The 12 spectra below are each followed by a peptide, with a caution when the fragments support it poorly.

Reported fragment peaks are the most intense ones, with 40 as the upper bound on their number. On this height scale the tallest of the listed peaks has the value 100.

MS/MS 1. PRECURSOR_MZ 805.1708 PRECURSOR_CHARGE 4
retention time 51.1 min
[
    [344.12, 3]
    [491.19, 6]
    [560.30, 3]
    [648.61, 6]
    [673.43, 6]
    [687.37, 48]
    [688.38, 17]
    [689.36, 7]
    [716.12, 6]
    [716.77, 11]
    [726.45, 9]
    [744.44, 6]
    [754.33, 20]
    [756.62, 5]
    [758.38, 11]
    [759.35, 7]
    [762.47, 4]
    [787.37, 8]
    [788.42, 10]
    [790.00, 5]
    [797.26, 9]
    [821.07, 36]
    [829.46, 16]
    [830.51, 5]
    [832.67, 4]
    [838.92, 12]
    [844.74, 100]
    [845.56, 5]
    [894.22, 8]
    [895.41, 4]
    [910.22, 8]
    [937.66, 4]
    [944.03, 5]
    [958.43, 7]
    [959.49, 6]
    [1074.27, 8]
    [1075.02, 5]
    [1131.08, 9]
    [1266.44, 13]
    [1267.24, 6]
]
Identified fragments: 491.19 -> y5 | 687.37 -> y7 +PV | 344.12 -> y7++ | 758.38 -> y8 +A | 829.46 -> y9 +A | 958.43 -> y10 +E | 726.45 -> y19+++ | 894.22 -> b11++ | 1074.27 -> b15++ | 1131.08 -> b16++ +I | 754.33 -> b16+++ | 797.26 -> b17+++ +E | 821.07 -> b18+++ +A | 1266.44 -> b19++ +A | 844.74 -> b19+++ | 716.77 -> y15++ or b15+++ | 688.38 -> y7 13C | 759.35 -> y8 13C | 830.51 -> y9 13C
Candidates, best first:
1. K[+229.1629]IQQGEEEEK[+229.1629]ESSGEIEAAPVTGTGR	70%
2. [+229.1629]-KIQQGEEEEK[+229.1629]ESSGEIEAAPVTGTGR	20%
The fragments leave the site open.

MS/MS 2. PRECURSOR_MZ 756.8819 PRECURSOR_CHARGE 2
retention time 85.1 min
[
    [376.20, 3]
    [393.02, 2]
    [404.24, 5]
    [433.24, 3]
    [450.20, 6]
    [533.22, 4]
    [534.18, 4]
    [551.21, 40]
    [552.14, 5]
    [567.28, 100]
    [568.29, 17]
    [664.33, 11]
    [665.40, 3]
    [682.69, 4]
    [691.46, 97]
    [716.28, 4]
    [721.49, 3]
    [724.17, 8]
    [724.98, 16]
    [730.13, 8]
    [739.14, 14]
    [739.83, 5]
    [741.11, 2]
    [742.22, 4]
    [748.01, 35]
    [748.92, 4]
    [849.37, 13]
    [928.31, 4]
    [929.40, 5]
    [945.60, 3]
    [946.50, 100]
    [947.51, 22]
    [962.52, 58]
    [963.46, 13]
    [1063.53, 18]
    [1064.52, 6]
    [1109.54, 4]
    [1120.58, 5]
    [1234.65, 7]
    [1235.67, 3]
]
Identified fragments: 450.20 -> y4 | 551.21 -> y5 +T | 849.37 -> y8 +GQI | 946.50 -> y9 +P | 1109.54 -> y10 +Y | 404.24 -> b2 +[+229.1629]-SS | 567.28 -> b3 +Y | 721.49 -> b5 +PG | 962.52 -> b7 +QI | 1063.53 -> b8 +T | 1120.58 -> b9 +G | 1234.65 -> b10 +N | 433.24 -> y4-NH3 | 533.22 -> y5-H2O | 929.40 -> y9-NH3 | 945.60 -> b7-NH3 | 664.33 -> b4 or y6 | 748.01 -> parent-H2O++ | 552.14 -> y5 13C | 568.29 -> b3 13C | 947.51 -> y9 13C | 963.46 -> b7 13C | 1064.52 -> b8 13C | 1235.67 -> b10 13C
Candidates, best first:
1. [+229.1629]-SSYPGQITGNM[+15.9949]I	99%
Calculated mass: 1511.7493 Da; Mass error: -0.0 ppm; Bonds covered: 8 of 11; Cleavage: one end was not made by the enzyme

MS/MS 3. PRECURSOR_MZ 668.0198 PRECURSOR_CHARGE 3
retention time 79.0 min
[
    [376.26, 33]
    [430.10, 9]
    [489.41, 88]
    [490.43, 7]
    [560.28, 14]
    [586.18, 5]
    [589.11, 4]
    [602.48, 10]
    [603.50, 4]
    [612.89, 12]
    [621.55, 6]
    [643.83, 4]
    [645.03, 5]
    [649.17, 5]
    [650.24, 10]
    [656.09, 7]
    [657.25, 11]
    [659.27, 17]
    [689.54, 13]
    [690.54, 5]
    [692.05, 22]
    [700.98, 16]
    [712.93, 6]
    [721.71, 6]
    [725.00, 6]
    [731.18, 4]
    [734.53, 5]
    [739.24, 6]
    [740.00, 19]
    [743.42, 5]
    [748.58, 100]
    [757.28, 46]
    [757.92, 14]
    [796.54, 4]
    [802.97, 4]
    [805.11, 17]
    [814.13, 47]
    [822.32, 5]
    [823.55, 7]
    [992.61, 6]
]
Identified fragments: 376.26 -> y1 +K[+229.1629] | 489.41 -> y2 +I | 602.48 -> y3 +L | 689.54 -> y4 +S | 657.25 -> b11++ | 700.98 -> b12++ +S | 757.28 -> b13++ +L | 814.13 -> b14++ +I | 612.89 -> b10-H2O++ | 692.05 -> b12-H2O++ | 805.11 -> b14-H2O++ | 490.43 -> y2 13C | 603.50 -> y3 13C
Candidates, best first:
1. LHQEDNDYINASLIK[+229.1629]	85%
Calculated mass: 2001.0370 Da; Mass error: +0.3 ppm; Bonds covered: 4 of 14

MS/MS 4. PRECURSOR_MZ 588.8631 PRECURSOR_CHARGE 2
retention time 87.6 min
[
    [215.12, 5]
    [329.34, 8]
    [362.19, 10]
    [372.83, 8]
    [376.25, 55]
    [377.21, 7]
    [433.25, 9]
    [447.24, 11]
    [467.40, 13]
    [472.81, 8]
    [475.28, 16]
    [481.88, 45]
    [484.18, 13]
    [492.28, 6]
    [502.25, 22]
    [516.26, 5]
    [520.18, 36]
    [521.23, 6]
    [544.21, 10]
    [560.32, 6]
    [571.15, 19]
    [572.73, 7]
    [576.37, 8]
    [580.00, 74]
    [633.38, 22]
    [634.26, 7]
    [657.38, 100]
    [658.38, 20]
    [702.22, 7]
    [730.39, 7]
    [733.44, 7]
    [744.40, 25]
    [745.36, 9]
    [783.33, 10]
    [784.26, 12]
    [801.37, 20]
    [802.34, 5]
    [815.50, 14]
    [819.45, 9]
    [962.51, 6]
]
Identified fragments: 376.25 -> y1 +K[+229.1629] | 447.24 -> y2 +A | 560.32 -> y3 +L | 657.38 -> y4 +P | 329.34 -> y4++ | 744.40 -> y5 +S | 372.83 -> y5++ | 815.50 -> y6 +A | 962.51 -> y7 +F | 481.88 -> y7++ | 215.12 -> b2 +TL | 362.19 -> b3 +F | 433.25 -> b4 +A | 520.18 -> b5 +S | 730.39 -> b7 +PL | 801.37 -> b8 +A | 472.81 -> y7-H2O++ | 502.25 -> b5-H2O | 783.33 -> b8-H2O | 492.28 -> a5 | 580.00 -> parent-H2O++ | 377.21 -> y1 13C | 521.23 -> b5 13C | 658.38 -> y4 13C | 745.36 -> y5 13C | 802.34 -> b8 13C
Candidates, best first:
1. TLFASPLAK[+229.1629]	99%
Calculated mass: 1175.7117 Da; Mass error: -0.0 ppm; Bonds covered: 7 of 8

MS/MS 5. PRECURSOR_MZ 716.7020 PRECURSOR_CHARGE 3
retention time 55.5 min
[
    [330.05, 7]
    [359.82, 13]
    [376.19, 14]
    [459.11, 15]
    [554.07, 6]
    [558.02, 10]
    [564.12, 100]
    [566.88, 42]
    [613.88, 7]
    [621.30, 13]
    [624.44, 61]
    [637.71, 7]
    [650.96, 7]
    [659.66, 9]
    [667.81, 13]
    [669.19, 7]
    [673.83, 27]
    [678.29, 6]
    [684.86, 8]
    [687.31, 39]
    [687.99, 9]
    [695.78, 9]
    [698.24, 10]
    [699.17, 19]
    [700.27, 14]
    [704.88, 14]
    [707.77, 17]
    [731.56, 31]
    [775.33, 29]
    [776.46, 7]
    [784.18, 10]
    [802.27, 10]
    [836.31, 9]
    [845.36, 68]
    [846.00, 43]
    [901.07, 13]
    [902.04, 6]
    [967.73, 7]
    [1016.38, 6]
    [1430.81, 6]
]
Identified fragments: 376.19 -> y1 +K[+229.1629] | 621.30 -> y4 +GST | 359.82 -> y5++ +P | 775.33 -> y6 +G | 566.88 -> y7++ +K[+229.1629] | 624.44 -> y8++ +D | 673.83 -> y9++ +V | 731.56 -> y10++ +D | 845.36 -> y12++ +PM | 967.73 -> y14++ +DE | 330.05 -> b3 +VDD | 459.11 -> b4 +E | 802.27 -> b7 +PMD | 1016.38 -> b9 +VD | 687.31 -> b10++ +K[+229.1629] | 836.31 -> b14++ | 901.07 -> y13-H2O++ | 669.19 -> b6-H2O | 784.18 -> b7-H2O | 678.29 -> b10-H2O++ | 564.12 -> y12+++ or y3 | 776.46 -> y6 13C
Candidates, best first:
1. VDDEPMDVDK[+229.1629]GPGSTK[+229.1629]	99%
Calculated mass: 2147.0822 Da; Mass error: +0.9 ppm; Bonds covered: 12 of 15

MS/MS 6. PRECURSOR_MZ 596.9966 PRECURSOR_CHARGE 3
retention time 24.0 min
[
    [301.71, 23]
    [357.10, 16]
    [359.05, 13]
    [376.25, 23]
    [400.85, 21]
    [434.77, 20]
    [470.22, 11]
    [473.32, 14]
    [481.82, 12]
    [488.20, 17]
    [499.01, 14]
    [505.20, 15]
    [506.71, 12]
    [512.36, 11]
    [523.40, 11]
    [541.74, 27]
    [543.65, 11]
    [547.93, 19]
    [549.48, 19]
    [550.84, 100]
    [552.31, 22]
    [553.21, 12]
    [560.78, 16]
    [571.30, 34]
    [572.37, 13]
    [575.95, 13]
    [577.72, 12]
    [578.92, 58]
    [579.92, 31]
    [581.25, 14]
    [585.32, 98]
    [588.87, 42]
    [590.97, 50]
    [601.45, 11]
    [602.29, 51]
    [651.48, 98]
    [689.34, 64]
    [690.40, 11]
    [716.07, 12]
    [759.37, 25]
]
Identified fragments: 376.25 -> y1 +K[+229.1629] | 505.20 -> y2 +E | 602.29 -> y3 +P | 301.71 -> y3++ | 689.34 -> y4 +S | 552.31 -> y6++ +GK[+229.1629] | 651.48 -> y8++ +TP | 716.07 -> y9++ +E | 759.37 -> y10++ +S | 359.05 -> b4 | 550.84 -> b9++ | 541.74 -> b9-H2O++ | 488.20 -> b5 or y2-NH3 | 585.32 -> b10-H2O++ or y3-NH3 | 590.97 -> parent-H2O+++ | 690.40 -> y4 13C
Candidates, best first:
1. AAESETPGK[+229.1629]SPEK[+229.1629]	99%
Calculated mass: 1787.9671 Da; Mass error: +0.5 ppm; Bonds covered: 8 of 12

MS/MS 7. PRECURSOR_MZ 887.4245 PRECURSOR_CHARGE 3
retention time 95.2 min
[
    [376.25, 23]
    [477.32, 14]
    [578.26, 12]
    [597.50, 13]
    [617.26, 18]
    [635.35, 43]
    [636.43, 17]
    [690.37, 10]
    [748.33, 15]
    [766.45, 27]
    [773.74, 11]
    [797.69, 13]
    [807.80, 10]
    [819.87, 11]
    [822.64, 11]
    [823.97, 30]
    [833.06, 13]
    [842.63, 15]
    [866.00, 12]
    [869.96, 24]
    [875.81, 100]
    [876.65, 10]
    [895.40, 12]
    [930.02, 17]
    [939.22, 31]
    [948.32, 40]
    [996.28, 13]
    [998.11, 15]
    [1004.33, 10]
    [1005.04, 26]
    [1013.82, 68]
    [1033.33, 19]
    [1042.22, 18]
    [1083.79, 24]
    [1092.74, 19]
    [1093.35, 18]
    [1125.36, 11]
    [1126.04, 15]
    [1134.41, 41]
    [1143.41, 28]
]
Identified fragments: 376.25 -> y1 +K[+229.1629] | 477.32 -> y2 +T | 578.26 -> y3 +T | 635.35 -> y4 +G | 766.45 -> y5 +M | 895.40 -> y6 +E | 996.28 -> y7 +T | 797.69 -> b16++ | 833.06 -> b17++ +A | 948.32 -> b19++ +TE | 1013.82 -> b20++ +M | 1042.22 -> b21++ +G | 1092.74 -> b22++ +T | 1143.41 -> b23++ +T | 823.97 -> b17-H2O++ | 939.22 -> b19-H2O++ | 636.43 -> y4 13C
Candidates, best first:
1. DAPSLEEVEGHVADGSATEMGTTK[+229.1629]	90%
Calculated mass: 2659.2486 Da; Mass error: +1.2 ppm; Bonds covered: 8 of 23

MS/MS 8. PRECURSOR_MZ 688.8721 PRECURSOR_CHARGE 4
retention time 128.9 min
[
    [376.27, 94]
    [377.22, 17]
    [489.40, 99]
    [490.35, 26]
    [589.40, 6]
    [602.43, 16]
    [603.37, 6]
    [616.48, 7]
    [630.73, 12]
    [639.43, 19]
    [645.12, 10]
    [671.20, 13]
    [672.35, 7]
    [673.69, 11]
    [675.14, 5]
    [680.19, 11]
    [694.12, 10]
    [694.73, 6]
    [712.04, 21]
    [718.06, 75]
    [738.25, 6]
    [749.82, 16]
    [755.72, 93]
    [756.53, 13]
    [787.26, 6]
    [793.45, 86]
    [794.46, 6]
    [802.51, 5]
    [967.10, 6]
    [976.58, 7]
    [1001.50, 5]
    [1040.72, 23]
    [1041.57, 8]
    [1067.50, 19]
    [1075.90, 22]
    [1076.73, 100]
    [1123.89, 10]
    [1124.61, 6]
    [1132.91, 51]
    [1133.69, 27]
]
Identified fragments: 376.27 -> y1 +K[+229.1629] | 489.40 -> y2 +I | 602.43 -> y3 +L | 673.69 -> y4 +A | 802.51 -> y5 +E | 738.25 -> y12++ | 639.43 -> b9++ | 1040.72 -> b17++ | 1075.90 -> b18++ +A | 1132.91 -> b19++ +L | 787.26 -> b7-H2O | 967.10 -> b16-H2O++ | 1067.50 -> b18-NH3++ or b18-H2O++ | 377.22 -> y1 13C | 490.35 -> y2 13C | 603.37 -> y3 13C
Candidates, best first:
1. EAFLNTEDK[+229.1629]GDSLDSVEALIK[+229.1629]	90%
Calculated mass: 2751.4584 Da; Mass error: +0.3 ppm; Bonds covered: 6 of 20

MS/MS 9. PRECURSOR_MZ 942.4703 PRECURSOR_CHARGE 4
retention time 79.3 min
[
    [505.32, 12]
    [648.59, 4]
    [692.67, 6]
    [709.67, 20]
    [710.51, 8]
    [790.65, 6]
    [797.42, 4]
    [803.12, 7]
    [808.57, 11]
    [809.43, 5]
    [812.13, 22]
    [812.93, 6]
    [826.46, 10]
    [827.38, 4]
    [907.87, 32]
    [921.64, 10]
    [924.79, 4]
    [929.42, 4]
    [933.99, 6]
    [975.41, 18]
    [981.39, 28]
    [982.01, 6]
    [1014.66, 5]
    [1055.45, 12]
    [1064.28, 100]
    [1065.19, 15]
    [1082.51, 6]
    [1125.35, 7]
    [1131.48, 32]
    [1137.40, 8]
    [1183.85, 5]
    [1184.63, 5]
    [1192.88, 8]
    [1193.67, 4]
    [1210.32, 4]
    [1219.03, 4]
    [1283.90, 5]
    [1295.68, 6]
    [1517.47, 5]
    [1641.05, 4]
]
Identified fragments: 505.32 -> y2 +EK[+229.1629] | 1082.51 -> y7 | 1064.28 -> y15++ | 1192.88 -> y18++ +GTV | 981.39 -> y24+++ | 826.46 -> b9 | 1641.05 -> b18 | 1184.63 -> b23++ | 975.41 -> y24-H2O+++ | 808.57 -> b9-H2O | 812.13 -> b18-H2O++ | 809.43 -> b9-H2O 13C | 827.38 -> b9 13C
Candidates, best first:
1. TVGTPIASVPGSTNTGTVPGSEK[+229.1629]DSDSMETEEK[+229.1629]	90%
Calculated mass: 3765.8508 Da; Mass error: +0.3 ppm; Bonds covered: 6 of 32

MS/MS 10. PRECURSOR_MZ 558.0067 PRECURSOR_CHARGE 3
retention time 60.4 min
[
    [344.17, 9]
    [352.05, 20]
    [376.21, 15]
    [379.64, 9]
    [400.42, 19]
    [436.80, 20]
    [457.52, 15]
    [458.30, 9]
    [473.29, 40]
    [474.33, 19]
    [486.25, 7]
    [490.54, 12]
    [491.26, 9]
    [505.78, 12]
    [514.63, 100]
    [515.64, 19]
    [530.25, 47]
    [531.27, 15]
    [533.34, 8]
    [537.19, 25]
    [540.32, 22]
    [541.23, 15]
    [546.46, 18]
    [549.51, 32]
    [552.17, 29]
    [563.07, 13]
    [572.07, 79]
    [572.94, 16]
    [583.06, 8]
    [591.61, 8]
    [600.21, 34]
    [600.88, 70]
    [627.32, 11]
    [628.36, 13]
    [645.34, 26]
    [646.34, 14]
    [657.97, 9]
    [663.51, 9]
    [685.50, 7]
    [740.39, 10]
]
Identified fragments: 376.21 -> y1 +K[+229.1629] | 473.29 -> y2 +P | 530.25 -> y3 +G | 645.34 -> y4 +D | 379.64 -> y5++ +L | 657.97 -> y10++ | 400.42 -> b5++ | 514.63 -> b7++ +DL | 572.07 -> b8++ +D | 600.21 -> b9++ +G | 627.32 -> y4-H2O | 628.36 -> y4-NH3 | 540.32 -> b3-H2O | 552.17 -> parent-H2O+++ | 531.27 -> y3 13C | 646.34 -> y4 13C
Candidates, best first:
1. [+229.1629]-KVTQLDLDGPK[+229.1629]	55%
2. K[+229.1629]VTQLDLDGPK[+229.1629]	45%
The fragments leave the site open.

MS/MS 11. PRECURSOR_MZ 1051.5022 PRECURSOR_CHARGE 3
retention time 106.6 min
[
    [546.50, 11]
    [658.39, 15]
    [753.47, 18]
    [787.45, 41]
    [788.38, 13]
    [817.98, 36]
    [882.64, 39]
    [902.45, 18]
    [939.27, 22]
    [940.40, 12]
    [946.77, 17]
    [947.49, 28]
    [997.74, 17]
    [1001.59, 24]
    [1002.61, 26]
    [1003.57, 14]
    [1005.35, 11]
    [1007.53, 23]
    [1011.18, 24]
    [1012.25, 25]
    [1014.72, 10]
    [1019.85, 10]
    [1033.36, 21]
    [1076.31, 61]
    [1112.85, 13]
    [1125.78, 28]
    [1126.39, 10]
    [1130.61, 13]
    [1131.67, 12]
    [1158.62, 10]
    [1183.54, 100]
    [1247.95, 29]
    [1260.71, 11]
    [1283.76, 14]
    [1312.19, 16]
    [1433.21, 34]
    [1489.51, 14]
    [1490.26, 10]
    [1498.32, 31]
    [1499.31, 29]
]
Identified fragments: 658.39 -> y6 | 787.45 -> y7 +E | 902.45 -> y8 +D | 1001.59 -> y9 +V | 1130.61 -> y10 +E | 1260.71 -> y19++ | 753.47 -> b8++ | 817.98 -> b9++ +E | 882.64 -> b10++ +E | 1076.31 -> b13++ +EEE | 1125.78 -> b14++ +V | 1247.95 -> b16++ +DE | 1489.51 -> b21++ | 1002.61 -> b12-H2O++ | 788.38 -> y7 13C
Candidates, best first:
1. [+229.1629]-LEC[+57.0215]K[+229.1629]EEEEEEEEEVDEAGLELR with an M+1 precursor	99%
Calculated mass: 3150.4804 Da; Bonds covered: 10 of 21

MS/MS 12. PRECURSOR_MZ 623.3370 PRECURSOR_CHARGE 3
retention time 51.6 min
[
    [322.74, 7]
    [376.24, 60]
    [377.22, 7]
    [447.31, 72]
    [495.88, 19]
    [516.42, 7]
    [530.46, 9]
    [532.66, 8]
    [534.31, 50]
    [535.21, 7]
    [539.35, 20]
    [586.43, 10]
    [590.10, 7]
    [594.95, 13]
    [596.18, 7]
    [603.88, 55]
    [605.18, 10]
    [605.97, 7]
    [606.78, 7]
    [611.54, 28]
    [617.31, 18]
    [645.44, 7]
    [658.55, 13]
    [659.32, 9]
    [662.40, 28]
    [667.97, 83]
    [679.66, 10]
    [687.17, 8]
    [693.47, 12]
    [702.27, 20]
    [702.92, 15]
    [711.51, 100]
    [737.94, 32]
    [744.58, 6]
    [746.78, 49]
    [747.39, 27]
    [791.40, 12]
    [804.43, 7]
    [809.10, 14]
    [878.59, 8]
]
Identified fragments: 376.24 -> y1 +K[+229.1629] | 447.31 -> y2 +A | 534.31 -> y3 +S | 662.40 -> y4 +Q | 791.40 -> y5 +E | 878.59 -> y6 +S | 532.66 -> y7++ +W | 804.43 -> b5 | 495.88 -> b6++ +W | 539.35 -> b7++ +S | 603.88 -> b8++ +E | 667.97 -> b9++ +Q | 711.51 -> b10++ +S | 746.78 -> b11++ +A | 645.44 -> y4-NH3 | 530.46 -> b7-H2O++ | 594.95 -> b8-H2O++ | 702.27 -> b10-H2O++ | 737.94 -> b11-H2O++ | 617.31 -> parent-H2O+++ | 377.22 -> y1 13C | 535.21 -> y3 13C
Candidates, best first:
1. K[+229.1629]LGEM[+15.9949]WSEQSAK[+229.1629]	55%
2. [+229.1629]-KLGEM[+15.9949]WSEQSAK[+229.1629]	40%
The fragments leave the site open.

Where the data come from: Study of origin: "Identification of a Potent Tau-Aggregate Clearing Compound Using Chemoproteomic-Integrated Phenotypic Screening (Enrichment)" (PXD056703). The sample was prepared from Homo sapiens. Sample details: strain: SH-SY5Y; material: cell lysate; extract: streptavidin enrichment of probe-labelled proteins. Digestion enzyme: trypsin. Setup: Orbitrap Fusion Lumos, CID. MS2 resolution: low (0.5 m/z tolerance).